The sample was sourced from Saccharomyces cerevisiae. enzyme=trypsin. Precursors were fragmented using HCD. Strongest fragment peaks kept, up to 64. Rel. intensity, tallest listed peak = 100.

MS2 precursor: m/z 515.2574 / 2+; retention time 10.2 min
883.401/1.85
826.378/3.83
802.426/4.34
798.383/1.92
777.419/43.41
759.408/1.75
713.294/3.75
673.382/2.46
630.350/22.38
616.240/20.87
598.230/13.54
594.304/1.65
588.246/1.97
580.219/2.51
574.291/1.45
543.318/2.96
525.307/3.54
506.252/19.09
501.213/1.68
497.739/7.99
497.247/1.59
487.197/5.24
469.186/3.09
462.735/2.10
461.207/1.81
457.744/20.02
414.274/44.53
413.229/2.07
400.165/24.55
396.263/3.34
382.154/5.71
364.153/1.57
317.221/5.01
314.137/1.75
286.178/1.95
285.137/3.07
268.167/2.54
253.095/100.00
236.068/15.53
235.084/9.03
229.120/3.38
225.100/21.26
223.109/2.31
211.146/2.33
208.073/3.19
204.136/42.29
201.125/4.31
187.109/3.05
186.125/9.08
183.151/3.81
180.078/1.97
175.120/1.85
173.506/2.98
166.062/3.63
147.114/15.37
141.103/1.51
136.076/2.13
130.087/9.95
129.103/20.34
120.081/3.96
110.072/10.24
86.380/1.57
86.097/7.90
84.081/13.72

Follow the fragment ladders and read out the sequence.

The precursor appears at m/z 515.2574 with charge 2+; its neutral mass is 1028.500 Da.

Take water plus a proton (19.018) as the start and read the y series from the C-terminus:
y1 147.114: +128.096 = K
y2 204.136: +57.022 = G
y3 317.221: +113.085 = L/I
y4 414.274: +97.053 = P
y5 543.318: +129.044 = E
y6 630.350: +87.032 = S
y7 777.419: +147.069 = F
Delta mass, final y ion to intact peptide (MH+): 252.09 = a gap (could be D + H, in either order)

b-ion series, N-terminus onward, starting at 1.007 (a proton):
b2 253.095: +252.088 = a gap (could be D + H, in either order)
b3 400.165: +147.070 = F
b4 487.197: +87.032 = S
b5 616.240: +129.043 = E
b6 713.294: +97.054 = P
b7 826.378: +113.084 = L/I
b8 883.401: +57.023 = G
MH+ minus water minus the last b ion: 128.10 = K

So far the sequence reads {252.088}FSEPLGK, with masses in place of the unread parts. Each L may be isoleucine.

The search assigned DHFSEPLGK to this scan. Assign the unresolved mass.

DH accounts for the 252.088 gap (calc. 252.086).
Total: 1028.493 Da calculated, 1028.500 Da from the precursor.

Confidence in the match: 99%
Peak identities: 147.114 (y1), 204.136 (y2), 317.221 (y3), 414.274 (y4), 543.318 (y5), 630.350 (y6), 777.419 (y7), 457.744 (y8++), 253.095 (b2), 400.165 (b3), 487.197 (b4), 616.240 (b5), 713.294 (b6), 826.378 (b7), 883.401 (b8), 129.103 (y1-H2O), 130.087 (y1-NH3), 186.125 (y2-H2O), 187.109 (y2-NH3), 396.263 (y4-H2O), 525.307 (y5-H2O), 759.408 (y7-H2O), 235.084 (b2-H2O), 382.154 (b3-H2O), 469.186 (b4-H2O), 598.230 (b5-H2O), 225.100 (a2), 588.246 (a5), 798.383 (a7), 506.252 (parent-H2O++), 183.151 (internal-PL-CO), 211.146 (internal-PL), 268.167 (internal-PLG), 285.137 (internal-HF), 314.137 (internal-SEP), 364.153 (internal-FSE), 461.207 (internal-FSEP), 501.213 (internal-HFSE), 84.081 (imm. K-NH3), 86.097 (imm. L/I), 110.072 (imm. H), 120.081 (imm. F)